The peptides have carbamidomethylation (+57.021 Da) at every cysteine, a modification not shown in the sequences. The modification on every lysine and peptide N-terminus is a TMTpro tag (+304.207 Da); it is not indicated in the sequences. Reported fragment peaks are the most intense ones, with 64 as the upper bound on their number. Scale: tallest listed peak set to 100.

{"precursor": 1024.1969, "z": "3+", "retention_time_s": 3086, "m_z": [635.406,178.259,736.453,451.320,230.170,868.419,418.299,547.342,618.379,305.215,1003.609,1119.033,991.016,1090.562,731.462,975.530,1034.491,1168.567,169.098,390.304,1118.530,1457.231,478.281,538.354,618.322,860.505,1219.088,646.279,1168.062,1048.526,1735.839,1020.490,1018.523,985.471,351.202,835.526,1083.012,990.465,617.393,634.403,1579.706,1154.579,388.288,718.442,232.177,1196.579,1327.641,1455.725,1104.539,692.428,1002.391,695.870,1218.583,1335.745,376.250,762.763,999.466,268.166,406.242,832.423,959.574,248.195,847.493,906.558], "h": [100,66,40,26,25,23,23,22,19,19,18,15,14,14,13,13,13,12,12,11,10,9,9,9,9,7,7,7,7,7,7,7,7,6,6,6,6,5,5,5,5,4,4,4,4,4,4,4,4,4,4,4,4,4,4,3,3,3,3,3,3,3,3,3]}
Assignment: LEAIEDDSGRETDSSSAPAVTPSK (confidence 99%)
Molecular formula: C116[13C]14H214N30[15N]4O50 | Intensity explained: 69% | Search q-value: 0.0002 | Precursor neutral mass: 3069.569 Da | Order taken from the database: S8-D13, S14-A17
Fragment matches: 635.406 is y(3); 736.453 is y(4); 451.320 is y(1); 868.419 is b(13)^2; 418.299 is b(1); 547.342 is b(2); 618.379 is b(3); 305.215 is cleaved tag; 1003.609 is y(7); 1119.033 is b(19)^2 13C; 991.016 is y(17)^2; 1090.562 is b(7); 731.462 is b(4); 975.530 is b(6); 1034.491 is b(17)^2; 1168.567 is b(20)^2 13C; 169.098 is internal AP; 390.304 is a(1); 1118.530 is b(19)^2; 538.354 is y(2); 860.505 is b(5); 1219.088 is b(21)^2 13C; 1168.062 is b(20)^2; 1048.526 is y(18)^2; 1735.839 is b(13); 1018.523 is p-NH3^3; 835.526 is y(5); 1083.012 is b(18)^2; 617.393 is y(3)-H2O; 718.442 is y(4)-H2O; 1218.583 is b(21)^2; 1335.745 is y(11); 268.166 is internal PAV; 832.423 is y(14)-NH3^2; 906.558 is y(6)

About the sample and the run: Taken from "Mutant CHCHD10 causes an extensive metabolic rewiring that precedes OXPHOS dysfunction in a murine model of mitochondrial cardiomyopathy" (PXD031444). The sample originates from Mus musculus. Conditions of this sample: material: heart. The protein sample was treated with trypsin for digestion. Instrument and fragmentation method: Orbitrap Fusion Lumos, HCD.